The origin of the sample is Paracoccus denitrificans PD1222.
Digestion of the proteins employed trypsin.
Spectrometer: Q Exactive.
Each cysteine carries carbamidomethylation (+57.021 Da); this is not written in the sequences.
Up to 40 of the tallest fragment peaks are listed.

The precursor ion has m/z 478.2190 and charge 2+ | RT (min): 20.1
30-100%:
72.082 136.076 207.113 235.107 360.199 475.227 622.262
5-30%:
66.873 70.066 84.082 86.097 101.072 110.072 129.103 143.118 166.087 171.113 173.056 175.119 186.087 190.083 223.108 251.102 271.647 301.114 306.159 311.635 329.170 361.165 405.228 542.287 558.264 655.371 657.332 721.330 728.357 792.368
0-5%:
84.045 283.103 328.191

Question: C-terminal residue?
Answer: Arginine (R).

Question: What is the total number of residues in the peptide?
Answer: A total of 8 residues.

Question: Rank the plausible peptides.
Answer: YAVM(ox)DNAR
Confidence: confident, 99%

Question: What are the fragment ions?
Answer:
mz,ion
136.076,Y immonium
72.082,V immonium
207.113,a2
235.107,b2
622.262,y5
475.227,y4
360.199,y3
558.264,y5-CH4SO
657.332,y6-CH4SO
175.119,y1
721.330,y6
143.118,internal AV-CO
361.165,y6++
792.368,y7
329.170,y6-CH4SO++
311.635,y5++
171.113,internal AV
186.087,internal NA
Likely co-fragmented peptide: DGQLHVMR/2 at m/z 478.24, with b2 173.056, b3 301.114, y2 306.159, y3 405.228, y4 542.287, y5 655.371